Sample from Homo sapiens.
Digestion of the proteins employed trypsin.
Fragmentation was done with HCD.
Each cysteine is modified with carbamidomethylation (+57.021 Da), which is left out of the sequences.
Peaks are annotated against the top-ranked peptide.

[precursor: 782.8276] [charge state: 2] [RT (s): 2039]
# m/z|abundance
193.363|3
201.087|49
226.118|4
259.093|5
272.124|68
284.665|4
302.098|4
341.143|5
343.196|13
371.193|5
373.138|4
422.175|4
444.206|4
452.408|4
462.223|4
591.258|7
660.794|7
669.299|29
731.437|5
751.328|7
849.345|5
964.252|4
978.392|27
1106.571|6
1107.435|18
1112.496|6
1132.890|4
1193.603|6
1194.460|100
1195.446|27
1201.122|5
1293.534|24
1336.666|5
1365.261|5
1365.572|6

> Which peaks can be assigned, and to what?
462.223 (y4) | 591.258 (y5) | 849.345 (y7) | 978.392 (y8) | 1107.435 (y9) | 1194.460 (y10) | 1293.534 (y11) | 201.087 (b2) | 272.124 (b3) | 371.193 (b4) | 444.206 (y4-H2O) | 343.196 (a4) | 259.093 (internal-EE)

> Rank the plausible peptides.
AQ[Deamidated]AVSEEEEEEEGK (prob. 99%)

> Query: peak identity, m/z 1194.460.
The peak at m/z 1194.460 is the ion y10, which here means the last 10 residues (SEEEEEEEGK), charge 1+.